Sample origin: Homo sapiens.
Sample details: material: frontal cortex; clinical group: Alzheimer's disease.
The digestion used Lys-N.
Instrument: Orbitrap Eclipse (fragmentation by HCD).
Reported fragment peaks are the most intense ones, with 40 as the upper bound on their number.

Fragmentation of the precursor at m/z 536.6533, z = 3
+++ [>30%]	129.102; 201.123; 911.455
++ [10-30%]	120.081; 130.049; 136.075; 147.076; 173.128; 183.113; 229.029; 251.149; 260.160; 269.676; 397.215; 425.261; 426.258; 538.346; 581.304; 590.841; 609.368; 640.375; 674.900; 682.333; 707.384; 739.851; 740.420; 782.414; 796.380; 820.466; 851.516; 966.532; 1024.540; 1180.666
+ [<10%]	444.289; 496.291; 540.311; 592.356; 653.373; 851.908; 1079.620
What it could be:
  KSIVTLDGGKLVHLQ 0.99
Modifications: none; Theoretical neutral mass: 1606.9406 Da; Precursor error: -1.6 ppm; Intensity explained: 36%; Source protein: Fatty acid-binding protein, heart (FABP3, P05413); Protein positions: 82-96
Fragment ions: y1-NH3 = 130.049 | y1 = 147.076 | y2 = 260.160 | y3 = 397.215 | y8++ = 426.258 | y4 = 496.291 | y10++ = 540.311 | y11++ = 590.841 | y5-NH3 = 592.356 | y5 = 609.368 | y12++ = 640.375 | b13++ = 674.900 | y14++ = 740.420 | y8 = 851.516 | y9 = 966.532 | y10 = 1079.620 | y11 = 1180.666
Likely co-fragmented peptide: KAQVQLDSDHLEEDIHRL/4 at m/z 537.28, with y3 = 425.261 | y4 = 538.346 | y5 = 653.373 | y6 = 782.414 | y7 = 911.455 | y8 = 1024.540